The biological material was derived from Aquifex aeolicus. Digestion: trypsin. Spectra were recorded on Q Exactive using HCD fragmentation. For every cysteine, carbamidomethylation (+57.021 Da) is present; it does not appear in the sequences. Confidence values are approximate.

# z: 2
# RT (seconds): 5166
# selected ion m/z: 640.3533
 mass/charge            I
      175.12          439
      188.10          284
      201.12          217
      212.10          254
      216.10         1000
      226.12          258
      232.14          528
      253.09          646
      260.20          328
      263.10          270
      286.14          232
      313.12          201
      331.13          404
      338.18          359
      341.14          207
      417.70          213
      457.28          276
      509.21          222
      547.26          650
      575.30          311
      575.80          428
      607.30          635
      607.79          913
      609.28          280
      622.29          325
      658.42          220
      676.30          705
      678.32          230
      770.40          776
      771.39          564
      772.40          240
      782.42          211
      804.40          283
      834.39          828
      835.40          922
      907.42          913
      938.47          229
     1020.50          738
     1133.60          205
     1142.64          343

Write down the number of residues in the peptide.
A total of 11 residues.

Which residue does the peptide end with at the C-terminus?
Lysine, K.

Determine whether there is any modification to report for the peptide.
Modifications to report: none.

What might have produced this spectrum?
{"HDQQLGIDIIK": 0.99}

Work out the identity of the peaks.
253.09 is b2 | 260.20 is y2 | 286.14 is GID internal | 509.21 is b4 | 622.29 is b5 | 658.42 is y6 | 907.42 is b8 | 1020.50 is b9 | 1133.60 is b10 | 1142.64 is y10

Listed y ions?
y2, y6 and y10.